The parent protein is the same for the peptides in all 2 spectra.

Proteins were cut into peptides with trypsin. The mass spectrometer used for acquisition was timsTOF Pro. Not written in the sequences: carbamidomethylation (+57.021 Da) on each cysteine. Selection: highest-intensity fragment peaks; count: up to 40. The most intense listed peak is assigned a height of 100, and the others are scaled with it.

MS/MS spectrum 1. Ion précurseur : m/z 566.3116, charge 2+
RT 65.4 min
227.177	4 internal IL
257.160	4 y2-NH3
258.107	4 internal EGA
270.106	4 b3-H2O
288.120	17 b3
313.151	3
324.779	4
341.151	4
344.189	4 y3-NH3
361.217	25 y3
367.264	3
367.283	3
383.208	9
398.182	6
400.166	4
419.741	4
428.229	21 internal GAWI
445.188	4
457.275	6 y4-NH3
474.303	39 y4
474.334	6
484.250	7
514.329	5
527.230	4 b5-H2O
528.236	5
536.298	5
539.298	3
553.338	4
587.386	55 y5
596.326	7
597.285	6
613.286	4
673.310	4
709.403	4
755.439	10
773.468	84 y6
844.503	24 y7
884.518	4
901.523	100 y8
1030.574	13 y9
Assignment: TEGAWILSVR
Est. probability: 99%

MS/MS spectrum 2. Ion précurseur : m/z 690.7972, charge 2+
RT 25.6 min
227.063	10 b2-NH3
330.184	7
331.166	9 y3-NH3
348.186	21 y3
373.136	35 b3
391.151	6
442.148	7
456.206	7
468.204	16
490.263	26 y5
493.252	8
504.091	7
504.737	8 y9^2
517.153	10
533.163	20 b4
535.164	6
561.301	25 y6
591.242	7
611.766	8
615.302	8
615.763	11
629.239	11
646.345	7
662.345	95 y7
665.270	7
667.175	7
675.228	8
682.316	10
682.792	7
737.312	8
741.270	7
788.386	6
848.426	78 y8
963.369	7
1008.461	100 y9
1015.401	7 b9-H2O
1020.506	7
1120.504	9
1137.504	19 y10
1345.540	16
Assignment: DQECWTAAANSK
Est. probability: 99%

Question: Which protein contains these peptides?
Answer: Plasminogen (plg, A0A8C9ZS97, Sander lucioperca).

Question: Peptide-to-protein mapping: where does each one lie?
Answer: TEGAWILSVR (28-37), DQECWTAAANSK (70-81).

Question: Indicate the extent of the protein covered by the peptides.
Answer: 22 of 805 residues, which is 3%.